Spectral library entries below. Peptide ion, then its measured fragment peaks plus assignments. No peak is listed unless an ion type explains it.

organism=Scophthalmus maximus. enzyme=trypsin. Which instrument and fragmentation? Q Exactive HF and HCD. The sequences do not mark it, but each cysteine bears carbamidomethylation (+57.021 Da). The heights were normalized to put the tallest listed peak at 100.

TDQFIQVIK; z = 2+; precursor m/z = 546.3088
120.0807(20) = imm F|129.1021(22) = y1-H2O|130.0861(23) = y1-NH3|147.1127(63) = y1
189.0868(45) = a2|200.1393(27) = int(QV-CO)|217.0818(59) = b2|228.1351(15) = int(QV)
242.1514(11) = int(IQ)|244.0910(17) = int(DQ)|260.1966(27) = y2|341.2179(12) = int(IQV)
345.1392(32) = b3|359.2646(23) = y3|389.2162(24) = int(QFI)|470.2962(12) = y4-NH3
487.3245(46) = y4|492.2083(14) = b4|600.4091(63) = y5|747.4761(100) = y6
858.5096(43) = y7-NH3|875.5361(55) = y7|990.5640(20) = y8
Chance of being right: 99%